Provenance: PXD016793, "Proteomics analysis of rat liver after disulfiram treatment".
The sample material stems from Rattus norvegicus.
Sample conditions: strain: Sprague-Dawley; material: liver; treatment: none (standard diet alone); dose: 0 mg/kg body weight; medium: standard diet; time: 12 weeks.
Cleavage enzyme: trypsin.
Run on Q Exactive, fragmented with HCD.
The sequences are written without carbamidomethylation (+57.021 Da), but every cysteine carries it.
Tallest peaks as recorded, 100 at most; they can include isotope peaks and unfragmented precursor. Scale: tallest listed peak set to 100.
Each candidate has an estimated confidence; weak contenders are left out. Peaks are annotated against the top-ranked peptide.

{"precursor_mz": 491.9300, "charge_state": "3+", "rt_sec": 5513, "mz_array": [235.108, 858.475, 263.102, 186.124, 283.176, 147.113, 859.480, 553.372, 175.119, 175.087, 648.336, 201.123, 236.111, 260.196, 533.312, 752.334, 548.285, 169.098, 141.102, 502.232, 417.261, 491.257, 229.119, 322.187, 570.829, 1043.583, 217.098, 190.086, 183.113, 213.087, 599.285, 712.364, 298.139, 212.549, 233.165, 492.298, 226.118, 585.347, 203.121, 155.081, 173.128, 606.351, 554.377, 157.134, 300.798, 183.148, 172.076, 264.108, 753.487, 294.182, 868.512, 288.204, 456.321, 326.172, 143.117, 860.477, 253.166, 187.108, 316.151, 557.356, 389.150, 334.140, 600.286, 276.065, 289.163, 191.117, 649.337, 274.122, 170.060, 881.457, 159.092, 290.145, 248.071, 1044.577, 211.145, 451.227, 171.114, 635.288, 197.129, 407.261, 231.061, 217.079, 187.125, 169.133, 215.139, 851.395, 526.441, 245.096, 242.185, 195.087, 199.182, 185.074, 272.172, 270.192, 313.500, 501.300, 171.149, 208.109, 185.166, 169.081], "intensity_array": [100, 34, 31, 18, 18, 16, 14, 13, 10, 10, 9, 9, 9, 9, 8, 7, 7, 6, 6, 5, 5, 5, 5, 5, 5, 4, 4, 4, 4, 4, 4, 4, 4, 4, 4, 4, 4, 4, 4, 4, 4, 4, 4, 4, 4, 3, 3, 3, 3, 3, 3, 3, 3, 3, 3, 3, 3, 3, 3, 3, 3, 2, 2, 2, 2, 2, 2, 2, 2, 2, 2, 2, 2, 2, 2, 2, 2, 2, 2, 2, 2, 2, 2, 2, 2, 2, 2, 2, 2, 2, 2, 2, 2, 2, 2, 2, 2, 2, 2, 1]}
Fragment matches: 235.108 [a2], 858.475 [y7], 263.102 [b2], 186.124 [int. GK], 283.176 [int. PGK], 147.113 [y1], 859.480 [y7 isotope], 648.336 [y5], 201.123 [int. LN(deam)-CO], 236.111 [a2 isotope], 260.196 [y2], 533.312 [y4], 169.098 [int. AP], 141.102 [int. AP-CO], 502.232 [int. LN(deam)CI], 229.119 [int. LN(deam)], 570.829 [y10++], 1043.583 [y9], 599.285 [b6-NH3], 226.118 [int. APG], 155.081 [int. PG], 183.148 [int. PL-CO], 264.108 [b2 isotope], 326.172 [int. PLN(deam)], 860.477 [y7 2nd isotope], 389.150 [int. LN(deam)C], 334.140 [b3], 600.286 [b6-NH3 isotope], 276.065 [int. N(deam)C], 649.337 [y5 isotope], 274.122 [int. CI], 248.071 [int. N(deam)C-CO], 211.145 [int. PL], 187.125 [int. GK isotope], 242.185 [y2-H2O]
Ranking:
* DFAPGKPLN(deam)CIIK [99%]
PTMs: deamidation on N9; Formula: C67H108N16O19S; Calculated monoisotopic mass: 1472.7697 Da; Cleavages seen: 8 of 12; Source protein: Aconitate hydratase, mitochondrial (Aco2, Q9ER34); Protein positions: 731-743; Precursor neutral mass: 1472.768 Da; Order not shown by the fragments: D1-F2, G5-K6, P7-L8, C10-I11